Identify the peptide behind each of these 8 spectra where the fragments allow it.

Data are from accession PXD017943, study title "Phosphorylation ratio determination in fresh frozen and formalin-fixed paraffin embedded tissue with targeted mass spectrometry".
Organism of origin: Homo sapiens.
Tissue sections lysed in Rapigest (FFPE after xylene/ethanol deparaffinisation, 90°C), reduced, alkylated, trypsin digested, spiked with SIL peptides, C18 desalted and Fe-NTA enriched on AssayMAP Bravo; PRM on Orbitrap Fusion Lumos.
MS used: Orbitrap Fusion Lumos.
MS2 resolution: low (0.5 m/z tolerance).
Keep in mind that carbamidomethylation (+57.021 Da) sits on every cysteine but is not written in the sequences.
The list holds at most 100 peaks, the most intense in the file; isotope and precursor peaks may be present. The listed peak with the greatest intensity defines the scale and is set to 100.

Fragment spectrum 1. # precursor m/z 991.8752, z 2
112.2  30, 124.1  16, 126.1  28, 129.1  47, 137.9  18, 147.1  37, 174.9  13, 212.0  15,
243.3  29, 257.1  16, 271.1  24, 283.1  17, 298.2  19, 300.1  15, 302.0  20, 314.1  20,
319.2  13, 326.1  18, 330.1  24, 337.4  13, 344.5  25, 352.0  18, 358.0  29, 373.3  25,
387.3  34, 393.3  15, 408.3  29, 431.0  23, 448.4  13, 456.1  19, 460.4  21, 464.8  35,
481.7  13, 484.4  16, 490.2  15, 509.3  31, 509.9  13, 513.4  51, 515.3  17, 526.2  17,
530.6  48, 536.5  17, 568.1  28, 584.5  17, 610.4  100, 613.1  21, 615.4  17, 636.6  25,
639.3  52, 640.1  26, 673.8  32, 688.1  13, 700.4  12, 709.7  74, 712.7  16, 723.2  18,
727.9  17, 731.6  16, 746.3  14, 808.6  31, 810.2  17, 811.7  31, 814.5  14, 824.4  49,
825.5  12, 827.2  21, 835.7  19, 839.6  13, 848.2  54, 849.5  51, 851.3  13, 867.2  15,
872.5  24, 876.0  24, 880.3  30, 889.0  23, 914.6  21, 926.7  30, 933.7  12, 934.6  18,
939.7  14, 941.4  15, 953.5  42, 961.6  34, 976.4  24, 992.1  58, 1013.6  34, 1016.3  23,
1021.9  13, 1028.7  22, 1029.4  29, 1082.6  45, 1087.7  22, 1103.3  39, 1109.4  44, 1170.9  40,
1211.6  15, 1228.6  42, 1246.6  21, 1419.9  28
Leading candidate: SDVES(ph)SSEEEDVTTCTK
Probability: 0.45
Also possible: SDVESS(ph)SEEEDVTTCTK - 0.40; SDVESSS(ph)EEEDVTTCTK - 0.10
Protein: Ceramide synthase 5 (CERS5, Q8N5B7)
Location: 350-366
Precursor neutral mass: 1981.736 Da
Ion assignments under the best match:
mz,ion
147.1,y1+ +K
408.3,y3+ +CT
509.3,y4+ +T
610.4,y5+ +T
824.4,y7+ +DV
953.5,y8+ +E
1082.6,y9+ +E
1211.6,y10+ +E
302.0,b3+ +SDV
129.1,y1-H2O+
825.5,y7+ M+1

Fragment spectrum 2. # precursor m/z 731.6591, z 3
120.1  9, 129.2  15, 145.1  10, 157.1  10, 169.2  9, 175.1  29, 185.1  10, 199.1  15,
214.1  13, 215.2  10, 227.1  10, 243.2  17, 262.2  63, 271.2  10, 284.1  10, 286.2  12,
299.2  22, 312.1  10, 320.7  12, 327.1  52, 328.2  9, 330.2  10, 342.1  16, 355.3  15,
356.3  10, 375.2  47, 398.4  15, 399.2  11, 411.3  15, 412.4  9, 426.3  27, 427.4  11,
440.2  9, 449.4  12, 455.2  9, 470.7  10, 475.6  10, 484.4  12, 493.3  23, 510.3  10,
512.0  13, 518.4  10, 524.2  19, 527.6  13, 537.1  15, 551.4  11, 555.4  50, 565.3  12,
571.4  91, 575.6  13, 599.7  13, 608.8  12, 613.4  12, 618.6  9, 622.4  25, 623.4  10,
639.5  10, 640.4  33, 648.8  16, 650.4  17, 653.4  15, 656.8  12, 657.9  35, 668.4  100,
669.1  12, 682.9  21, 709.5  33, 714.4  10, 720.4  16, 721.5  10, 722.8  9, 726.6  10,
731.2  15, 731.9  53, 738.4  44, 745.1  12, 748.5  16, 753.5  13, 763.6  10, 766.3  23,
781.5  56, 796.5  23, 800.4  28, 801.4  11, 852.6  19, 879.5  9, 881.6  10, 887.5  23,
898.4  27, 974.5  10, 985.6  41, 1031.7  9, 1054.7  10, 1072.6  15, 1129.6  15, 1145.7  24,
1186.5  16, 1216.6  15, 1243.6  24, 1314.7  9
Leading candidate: SGS(ph)IVELIAGGGSSCS(ph)PVLSR
Probability: 0.70
Also possible: S(ph)GSIVELIAGGGSSCS(ph)PVLSR - 0.30
Protein: Huntingtin (HTT, P42858)
Location: 417-437
Precursor neutral mass: 2191.955 Da
Ion assignments under the best match:
mz,ion
175.1,y1+ +R
262.2,y2+ +S
375.2,y3+ +L
571.4,y5+ +PV
286.2,y5++
738.4,y6+ +S(ph)
898.4,y7+ +C
985.6,y8+ +S
493.3,y8++
1072.6,y9+ +S
565.3,y10++ +G
1186.5,y11+ +G
1243.6,y12+ +G
622.4,y12++
657.9,y13++ +A
714.4,y14++ +I
145.1,b2+ +SG
312.1,b3+ +S(ph)
524.2,b5+ +IV
653.4,b6+ +E
766.3,b7+ +L
879.5,b8+ +I
157.1,y1-H2O+
640.4,y6-H3PO4+
720.4,y6-H2O+
800.4,y7-H3PO4+
887.5,y8-H3PO4+
974.5,y9-H3PO4+
1216.6,y13-H3PO4+
214.1,b3-H3PO4+
426.3,b5-H3PO4+
555.4,b6-H3PO4+
668.4,b7-H3PO4+
781.5,b8-H3PO4+
852.6,b9-H3PO4+
455.2,b10-H3PO4++
639.5,b14-H2O++
327.1,b4-H3PO4+ or b6++
648.8,b14++ or y13-H2O++
721.5,y6-H2O+ M+1
801.4,y7-H3PO4+ M+1

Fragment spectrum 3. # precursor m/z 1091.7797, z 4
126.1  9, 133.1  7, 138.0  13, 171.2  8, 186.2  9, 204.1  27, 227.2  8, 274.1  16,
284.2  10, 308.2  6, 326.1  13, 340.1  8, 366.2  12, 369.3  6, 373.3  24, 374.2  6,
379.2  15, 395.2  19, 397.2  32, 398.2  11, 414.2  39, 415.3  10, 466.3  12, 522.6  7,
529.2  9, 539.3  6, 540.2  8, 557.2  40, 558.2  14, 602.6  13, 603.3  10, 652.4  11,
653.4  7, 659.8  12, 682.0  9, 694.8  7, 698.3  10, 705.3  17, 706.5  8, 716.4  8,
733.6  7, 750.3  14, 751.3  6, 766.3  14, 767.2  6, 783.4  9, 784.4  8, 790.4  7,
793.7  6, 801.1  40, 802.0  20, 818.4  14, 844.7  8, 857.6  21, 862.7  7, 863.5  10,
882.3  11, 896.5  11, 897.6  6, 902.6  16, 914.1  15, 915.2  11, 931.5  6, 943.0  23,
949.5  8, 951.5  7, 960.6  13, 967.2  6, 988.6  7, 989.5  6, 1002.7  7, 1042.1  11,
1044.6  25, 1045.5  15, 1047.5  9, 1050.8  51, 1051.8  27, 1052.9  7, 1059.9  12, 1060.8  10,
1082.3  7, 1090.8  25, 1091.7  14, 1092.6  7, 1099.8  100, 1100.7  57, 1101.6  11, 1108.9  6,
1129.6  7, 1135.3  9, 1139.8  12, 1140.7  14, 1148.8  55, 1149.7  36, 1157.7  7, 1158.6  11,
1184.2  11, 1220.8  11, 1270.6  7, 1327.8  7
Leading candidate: not identified
Precursor neutral mass: 4363.090 Da

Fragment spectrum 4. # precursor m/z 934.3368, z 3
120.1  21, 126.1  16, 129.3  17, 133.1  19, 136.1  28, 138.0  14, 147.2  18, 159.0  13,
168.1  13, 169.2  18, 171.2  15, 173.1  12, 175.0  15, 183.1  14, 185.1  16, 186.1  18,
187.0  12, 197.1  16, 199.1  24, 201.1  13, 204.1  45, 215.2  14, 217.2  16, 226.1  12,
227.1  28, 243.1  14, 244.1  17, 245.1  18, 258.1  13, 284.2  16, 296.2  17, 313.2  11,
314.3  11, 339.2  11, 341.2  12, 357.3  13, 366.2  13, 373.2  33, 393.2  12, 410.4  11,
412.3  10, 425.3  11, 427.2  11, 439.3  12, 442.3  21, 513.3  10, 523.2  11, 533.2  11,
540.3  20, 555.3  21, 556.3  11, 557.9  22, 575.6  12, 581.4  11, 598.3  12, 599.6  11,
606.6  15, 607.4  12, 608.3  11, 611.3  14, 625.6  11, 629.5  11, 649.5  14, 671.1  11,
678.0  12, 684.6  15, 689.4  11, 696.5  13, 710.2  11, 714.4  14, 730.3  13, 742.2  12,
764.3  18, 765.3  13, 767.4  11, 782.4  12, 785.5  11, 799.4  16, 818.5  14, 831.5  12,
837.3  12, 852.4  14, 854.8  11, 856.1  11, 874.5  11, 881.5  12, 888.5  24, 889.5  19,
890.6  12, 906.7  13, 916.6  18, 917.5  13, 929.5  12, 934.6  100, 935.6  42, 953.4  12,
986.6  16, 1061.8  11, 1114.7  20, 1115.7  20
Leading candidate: SSCSEYS(ph)PS(ph)IESDPEGFEIS(ph)PEK
Probability: 0.40
Also possible: SSCS(ph)EYS(ph)PSIESDPEGFEIS(ph)PEK - 0.15; SSCSEYS(ph)PSIES(ph)DPEGFEIS(ph)PEK - 0.15; SSCS(ph)EYSPS(ph)IESDPEGFEIS(ph)PEK - 0.05
Precursor neutral mass: 2799.989 Da
Ion assignments under the best match:
mz,ion
147.2,y1+ +K
373.2,y3+ +PE
540.3,y4+ +S(ph)
782.4,y6+ +EI
929.5,y7+ +F
986.6,y8+ +G
714.4,b6+
881.5,b7+ +S(ph)
129.3,y1-H2O+
258.1,y2-H2O+
442.3,y4-H3PO4+
555.3,y5-H3PO4+
831.5,y7-H3PO4+
533.2,b5-H2O+
120.1,imm(F)
136.1,imm(Y)
556.3,y5-H3PO4+ M+1

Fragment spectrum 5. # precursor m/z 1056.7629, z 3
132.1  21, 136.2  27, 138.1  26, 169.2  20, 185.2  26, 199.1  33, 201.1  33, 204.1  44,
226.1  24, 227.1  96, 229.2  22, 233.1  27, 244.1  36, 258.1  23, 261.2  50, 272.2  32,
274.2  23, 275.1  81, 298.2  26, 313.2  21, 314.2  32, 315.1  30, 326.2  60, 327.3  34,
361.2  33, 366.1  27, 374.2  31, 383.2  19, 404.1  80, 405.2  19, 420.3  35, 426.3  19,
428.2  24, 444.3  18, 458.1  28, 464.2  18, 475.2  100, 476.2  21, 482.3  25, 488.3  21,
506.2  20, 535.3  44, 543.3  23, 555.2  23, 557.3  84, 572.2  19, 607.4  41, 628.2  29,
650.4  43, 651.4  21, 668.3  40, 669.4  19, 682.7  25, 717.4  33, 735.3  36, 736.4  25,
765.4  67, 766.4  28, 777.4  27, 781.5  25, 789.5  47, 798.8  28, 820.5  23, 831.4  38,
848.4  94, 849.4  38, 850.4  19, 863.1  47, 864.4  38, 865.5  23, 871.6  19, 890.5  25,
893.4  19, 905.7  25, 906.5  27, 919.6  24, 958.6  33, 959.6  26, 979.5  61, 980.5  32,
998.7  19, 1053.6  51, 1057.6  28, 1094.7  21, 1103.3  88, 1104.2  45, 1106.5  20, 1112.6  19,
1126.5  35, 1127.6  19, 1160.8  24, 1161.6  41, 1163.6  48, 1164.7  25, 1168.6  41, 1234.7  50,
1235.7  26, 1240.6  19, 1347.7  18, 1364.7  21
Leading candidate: NCEAPYIPEVSS(ph)PTDTSNFDVDDDCLK
Probability: 0.55
Also possible: NCEAPYIPEVSSPTDTS(ph)NFDVDDDCLK - 0.10; NCEAPYIPEVSSPTDT(ph)SNFDVDDDCLK - 0.10; NCEAPYIPEVSSPT(ph)DTSNFDVDDDCLK - 0.10
Protein: Serine/threonine-protein kinase MRCK alpha (CDC42BPA, Q5VT25)
Location: 353-379
Precursor neutral mass: 3167.267 Da
Ion assignments under the best match:
mz,ion
420.3,y3+ +CLK
535.3,y4+ +D
650.4,y5+ +D
765.4,y6+ +D
383.2,y6++
864.4,y7+ +V
979.5,y8+ +D
1126.5,y9+ +F
1240.6,y10+ +N
871.6,y15++
998.7,y17++ +SS(ph)
1112.6,y19++ +EV
1347.7,y23++
275.1,b2+ +NC
404.1,b3+ +E
475.2,b4+ +A
572.2,b5+ +P
735.3,b6+ +Y
848.4,b7+ +I
1168.6,y21-H3PO4++
258.1,b2-NH3+
555.2,b5-NH3+
831.4,b7-NH3+
136.2,imm(Y)
405.2,b3+ M+1
476.2,b4+ M+1
651.4,y5+ M+1
766.4,y6+ M+1
849.4,b7+ M+1
865.5,y7+ M+1
980.5,y8+ M+1
1127.6,y9+ M+1

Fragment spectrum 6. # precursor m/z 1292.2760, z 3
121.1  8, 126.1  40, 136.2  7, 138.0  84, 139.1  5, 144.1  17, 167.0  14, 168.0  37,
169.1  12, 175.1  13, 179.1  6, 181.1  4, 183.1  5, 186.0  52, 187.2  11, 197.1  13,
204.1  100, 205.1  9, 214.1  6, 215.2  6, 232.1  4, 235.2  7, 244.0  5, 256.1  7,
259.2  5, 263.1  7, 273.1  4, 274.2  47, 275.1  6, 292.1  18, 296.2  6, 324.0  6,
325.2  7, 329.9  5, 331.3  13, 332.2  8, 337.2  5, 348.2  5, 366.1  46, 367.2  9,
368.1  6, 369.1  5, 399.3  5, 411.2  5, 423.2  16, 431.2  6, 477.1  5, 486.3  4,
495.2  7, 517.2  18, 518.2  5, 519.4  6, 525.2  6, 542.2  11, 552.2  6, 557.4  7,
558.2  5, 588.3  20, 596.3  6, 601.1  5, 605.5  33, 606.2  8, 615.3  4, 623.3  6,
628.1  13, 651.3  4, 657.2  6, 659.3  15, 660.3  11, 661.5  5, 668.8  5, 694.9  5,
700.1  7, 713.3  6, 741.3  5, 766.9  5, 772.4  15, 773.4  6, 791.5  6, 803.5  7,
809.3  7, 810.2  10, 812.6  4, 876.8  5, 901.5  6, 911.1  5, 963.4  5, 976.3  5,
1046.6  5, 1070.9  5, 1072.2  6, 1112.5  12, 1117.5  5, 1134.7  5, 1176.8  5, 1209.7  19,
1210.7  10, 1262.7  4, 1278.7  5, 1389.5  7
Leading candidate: no confident match
Precursor neutral mass: 3873.806 Da

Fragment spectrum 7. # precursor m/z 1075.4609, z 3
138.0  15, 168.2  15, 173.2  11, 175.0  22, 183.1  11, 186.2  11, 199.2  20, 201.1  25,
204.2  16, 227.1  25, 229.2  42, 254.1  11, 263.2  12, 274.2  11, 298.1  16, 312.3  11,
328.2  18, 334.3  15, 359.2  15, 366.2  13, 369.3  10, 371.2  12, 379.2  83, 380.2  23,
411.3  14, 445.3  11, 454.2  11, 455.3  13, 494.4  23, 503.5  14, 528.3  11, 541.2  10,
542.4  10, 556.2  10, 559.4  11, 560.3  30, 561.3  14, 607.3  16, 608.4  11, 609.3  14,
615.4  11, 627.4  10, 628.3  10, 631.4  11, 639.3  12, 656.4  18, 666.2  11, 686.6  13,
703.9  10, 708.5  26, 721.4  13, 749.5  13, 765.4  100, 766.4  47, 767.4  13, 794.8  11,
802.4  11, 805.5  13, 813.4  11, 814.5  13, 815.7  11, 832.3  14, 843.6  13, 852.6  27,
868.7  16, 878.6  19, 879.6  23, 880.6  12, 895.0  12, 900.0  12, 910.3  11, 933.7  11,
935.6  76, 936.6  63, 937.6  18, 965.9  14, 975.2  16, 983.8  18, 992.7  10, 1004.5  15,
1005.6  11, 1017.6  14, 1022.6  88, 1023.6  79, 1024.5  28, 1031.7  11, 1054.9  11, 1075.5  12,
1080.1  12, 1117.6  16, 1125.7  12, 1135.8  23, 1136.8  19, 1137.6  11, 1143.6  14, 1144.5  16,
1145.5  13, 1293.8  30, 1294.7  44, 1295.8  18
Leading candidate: EVVTSEDGS(ph)DCPEAM(ox)DLGTLSGIGTLDGFR
Probability: 0.50
Also possible: EVVTS(ph)EDGSDCPEAM(ox)DLGTLSGIGTLDGFR - 0.30; EVVT(ph)SEDGSDCPEAM(ox)DLGTLSGIGTLDGFR - 0.10
Protein: Fibrinogen alpha chain (FGA, P02671)
Location: 481-510
Precursor neutral mass: 3223.361 Da
Ion assignments under the best match:
mz,ion
379.2,y3+ +GFR
494.4,y4+ +D
607.3,y5+ +L
708.5,y6+ +T
765.4,y7+ +G
878.6,y8+ +I
935.6,y9+ +G
1022.6,y10+ +S
1135.8,y11+ +L
1293.8,y13+ +GT
983.8,y19++
229.2,b2+ +EV
328.2,b3+ +V
852.6,b15++
411.3,b4-H2O+
627.4,b6-H2O+
380.2,y3+ M+1
766.4,y7+ M+1
1136.8,y11+ M+1

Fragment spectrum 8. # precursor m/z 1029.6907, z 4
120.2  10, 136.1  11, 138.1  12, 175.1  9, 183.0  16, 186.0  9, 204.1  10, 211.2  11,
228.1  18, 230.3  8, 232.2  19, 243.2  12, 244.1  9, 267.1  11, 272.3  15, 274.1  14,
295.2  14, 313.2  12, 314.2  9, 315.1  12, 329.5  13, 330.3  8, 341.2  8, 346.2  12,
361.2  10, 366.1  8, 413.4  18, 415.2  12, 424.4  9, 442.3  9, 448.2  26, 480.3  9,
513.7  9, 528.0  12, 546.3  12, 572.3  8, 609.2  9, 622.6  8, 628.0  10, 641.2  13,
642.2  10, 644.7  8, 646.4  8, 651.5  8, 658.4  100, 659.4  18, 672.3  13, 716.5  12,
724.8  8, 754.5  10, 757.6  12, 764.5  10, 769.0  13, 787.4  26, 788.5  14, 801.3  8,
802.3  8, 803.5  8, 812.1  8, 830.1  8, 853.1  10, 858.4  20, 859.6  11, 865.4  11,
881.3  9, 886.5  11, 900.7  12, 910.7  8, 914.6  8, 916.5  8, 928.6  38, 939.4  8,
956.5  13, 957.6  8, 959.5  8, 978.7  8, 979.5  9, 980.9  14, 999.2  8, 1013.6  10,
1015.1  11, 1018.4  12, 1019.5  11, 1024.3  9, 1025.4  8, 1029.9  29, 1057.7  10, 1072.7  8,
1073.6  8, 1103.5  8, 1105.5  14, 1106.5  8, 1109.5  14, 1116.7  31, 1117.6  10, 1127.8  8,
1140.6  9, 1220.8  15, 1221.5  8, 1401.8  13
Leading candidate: unassigned
Precursor neutral mass: 4114.734 Da